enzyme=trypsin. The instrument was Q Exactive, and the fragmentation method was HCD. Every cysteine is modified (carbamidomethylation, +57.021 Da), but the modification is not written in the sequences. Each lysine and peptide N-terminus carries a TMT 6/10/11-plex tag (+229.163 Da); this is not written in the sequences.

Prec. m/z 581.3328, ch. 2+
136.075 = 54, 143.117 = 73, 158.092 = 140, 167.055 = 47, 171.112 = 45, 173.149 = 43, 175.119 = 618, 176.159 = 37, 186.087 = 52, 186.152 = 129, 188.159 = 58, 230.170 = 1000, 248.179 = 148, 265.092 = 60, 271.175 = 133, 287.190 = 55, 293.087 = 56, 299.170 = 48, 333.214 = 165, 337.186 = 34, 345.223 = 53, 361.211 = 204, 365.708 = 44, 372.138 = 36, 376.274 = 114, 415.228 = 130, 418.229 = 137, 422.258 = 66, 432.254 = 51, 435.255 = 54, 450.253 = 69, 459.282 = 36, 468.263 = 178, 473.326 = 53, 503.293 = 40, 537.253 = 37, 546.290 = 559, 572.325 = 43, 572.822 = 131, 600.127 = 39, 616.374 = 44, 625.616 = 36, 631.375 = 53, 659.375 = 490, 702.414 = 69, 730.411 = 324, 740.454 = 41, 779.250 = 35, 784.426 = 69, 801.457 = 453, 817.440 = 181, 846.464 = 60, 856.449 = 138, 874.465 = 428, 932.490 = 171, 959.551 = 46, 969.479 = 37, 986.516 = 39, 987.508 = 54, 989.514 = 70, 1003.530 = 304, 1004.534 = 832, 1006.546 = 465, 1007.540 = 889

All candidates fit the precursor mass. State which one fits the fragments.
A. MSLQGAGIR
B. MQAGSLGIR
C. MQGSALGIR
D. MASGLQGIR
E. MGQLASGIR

Candidate E: MGQLASGIR. Matched b and y ions: 6 for A, 6 for B, 8 for C, 9 for D and 13 for E.

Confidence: near certain
Assigned peaks: 143.117 [int. GI-CO], 158.092 [y1-NH3], 171.112 [int. GI], 175.119 [y1], 186.087 [int. GQ], 230.170 [whole tag], 271.175 [y2-NH3], 299.170 [int. GQL], 333.214 [a1], 345.223 [y3], 361.211 [b1], 415.228 [y4-NH3], 418.229 [b2], 432.254 [y4], 503.293 [y5], 546.290 [b3], 572.325 [precursor-H2O++], 572.822 [precursor-NH3++], 616.374 [y6], 631.375 [a4], 659.375 [b4], 702.414 [a5], 730.411 [b5], 784.426 [y8-NH3], 801.457 [y8], 817.440 [b6], 846.464 [a7], 856.449 [b7-H2O], 874.465 [b7]